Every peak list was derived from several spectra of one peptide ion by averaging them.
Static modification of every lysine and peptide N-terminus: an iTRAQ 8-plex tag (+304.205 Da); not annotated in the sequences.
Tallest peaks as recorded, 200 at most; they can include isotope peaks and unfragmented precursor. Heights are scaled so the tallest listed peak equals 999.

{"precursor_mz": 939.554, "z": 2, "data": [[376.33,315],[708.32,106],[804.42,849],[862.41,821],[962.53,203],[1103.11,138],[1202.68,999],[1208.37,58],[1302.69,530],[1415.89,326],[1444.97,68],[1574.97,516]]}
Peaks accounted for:
1202.68	b9
804.42	b5
862.41	y7
1302.69	y11
1415.89	y12
376.33	b1
708.32	y12++
Leading candidate: ASLEVLVADLQFLR
How sure: fairly confident
Mods: only the fixed ones
Matched intensity: 80%
Species: Arabidopsis thaliana
Order not fixed by the main ion series: E4-V5, L6-V7, A8-D9, L10-R14

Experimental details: Organism(s): Arabidopsis thaliana. Spectra were acquired by CID fragmentation. Fragment m/z values are accurate only to about 0.5.